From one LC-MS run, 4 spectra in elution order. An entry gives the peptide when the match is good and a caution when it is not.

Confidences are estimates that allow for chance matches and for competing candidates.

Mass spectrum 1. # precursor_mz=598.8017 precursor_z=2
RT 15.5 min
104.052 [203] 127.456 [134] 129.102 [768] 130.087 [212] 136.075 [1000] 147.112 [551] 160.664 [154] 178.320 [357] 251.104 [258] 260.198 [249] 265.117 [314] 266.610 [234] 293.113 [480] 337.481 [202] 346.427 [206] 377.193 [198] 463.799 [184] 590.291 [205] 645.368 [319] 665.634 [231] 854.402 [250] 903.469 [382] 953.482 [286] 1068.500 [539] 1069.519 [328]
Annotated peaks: y1 +K = 147.11, y2 +I = 260.20, y7 = 854.40, y8 +V = 953.48, y9 +D = 1068.50, y1-H2O = 129.10, y1-NH3 = 130.09, parent-NH3(2+) = 590.29, immonium M = 104.05, immonium Y = 136.08
Putative peptide: KDVDNAYMIK 0.95
Modifications: none
Observed mass: 1195.589 Da
Residues whose order the peaks leave open: D4-M8

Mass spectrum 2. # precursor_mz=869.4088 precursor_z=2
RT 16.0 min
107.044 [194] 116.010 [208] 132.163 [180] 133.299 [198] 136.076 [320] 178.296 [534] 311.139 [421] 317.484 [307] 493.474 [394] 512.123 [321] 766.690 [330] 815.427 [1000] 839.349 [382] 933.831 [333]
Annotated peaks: y7 = 815.43, b2 +FY = 311.14, immonium Y = 136.08
Putative peptide: FYNQQNQPNLDTQK 0.60
Observed mass: 1736.803 Da

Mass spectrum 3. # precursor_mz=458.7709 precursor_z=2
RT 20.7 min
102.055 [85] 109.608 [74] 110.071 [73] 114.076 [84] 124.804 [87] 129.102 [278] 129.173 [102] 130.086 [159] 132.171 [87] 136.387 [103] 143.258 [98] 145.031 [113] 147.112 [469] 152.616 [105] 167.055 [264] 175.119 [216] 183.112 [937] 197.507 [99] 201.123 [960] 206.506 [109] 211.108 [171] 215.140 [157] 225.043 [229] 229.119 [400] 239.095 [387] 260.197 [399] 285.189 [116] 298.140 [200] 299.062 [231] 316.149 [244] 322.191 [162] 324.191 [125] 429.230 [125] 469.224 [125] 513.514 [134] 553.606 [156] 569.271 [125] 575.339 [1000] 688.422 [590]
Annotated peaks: no assignments
Putative peptide: none found
Observed mass: 915.527 Da

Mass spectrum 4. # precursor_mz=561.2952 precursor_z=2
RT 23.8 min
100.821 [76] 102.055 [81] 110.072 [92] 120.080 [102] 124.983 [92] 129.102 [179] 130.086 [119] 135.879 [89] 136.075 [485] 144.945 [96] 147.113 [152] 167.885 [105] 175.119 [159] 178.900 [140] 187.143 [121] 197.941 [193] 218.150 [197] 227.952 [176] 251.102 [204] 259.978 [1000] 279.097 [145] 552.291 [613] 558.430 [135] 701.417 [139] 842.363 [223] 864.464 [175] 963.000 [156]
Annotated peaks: no assignments
Putative peptide: none found
Observed mass: 1120.576 Da

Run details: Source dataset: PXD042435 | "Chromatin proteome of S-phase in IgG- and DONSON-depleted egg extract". The sample was obtained from Xenopus laevis. For digestion, trypsin was used. The instrument was Orbitrap Fusion Lumos.